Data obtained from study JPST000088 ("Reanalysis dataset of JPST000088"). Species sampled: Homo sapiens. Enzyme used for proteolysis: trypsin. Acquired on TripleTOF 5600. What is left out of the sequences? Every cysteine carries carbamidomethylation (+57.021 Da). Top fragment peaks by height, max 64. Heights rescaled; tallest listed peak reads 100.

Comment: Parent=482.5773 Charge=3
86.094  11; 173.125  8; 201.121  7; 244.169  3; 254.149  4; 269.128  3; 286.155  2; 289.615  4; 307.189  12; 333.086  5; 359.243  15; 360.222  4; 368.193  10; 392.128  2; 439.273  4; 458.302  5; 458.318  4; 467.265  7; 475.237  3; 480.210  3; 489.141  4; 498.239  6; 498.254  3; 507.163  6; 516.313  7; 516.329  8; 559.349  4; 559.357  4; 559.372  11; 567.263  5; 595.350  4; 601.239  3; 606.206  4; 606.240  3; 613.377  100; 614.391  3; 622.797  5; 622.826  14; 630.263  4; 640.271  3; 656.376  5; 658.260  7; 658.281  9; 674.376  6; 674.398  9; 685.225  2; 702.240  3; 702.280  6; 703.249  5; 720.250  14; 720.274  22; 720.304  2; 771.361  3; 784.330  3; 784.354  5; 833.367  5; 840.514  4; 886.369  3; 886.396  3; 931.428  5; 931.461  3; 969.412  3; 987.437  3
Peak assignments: y3 +NVK 360.222, y5 +GV 516.313, y6 +P 613.377, y6++ 307.189, y8 +NL 840.514, b4 392.128, b5 +D 507.163, b7 +VN 720.250, b10 +LPG 987.437, b5-H2O 489.141, b7-H2O 702.240, b7-NH3 703.249, b10-H2O 969.412, internal PGV 254.149, internal GCD 333.086, internal PGVN 368.193, internal PGVNV 467.265, immonium L/I 86.094
Assignment: SSGCDVNLPGVNVK [90%]
Monoisotopic mass: 1444.6980 Da; Mass error: +8.3 ppm; Intensity explained: 46%; Bond coverage: 8 of 13; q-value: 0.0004; Organism: Homo sapiens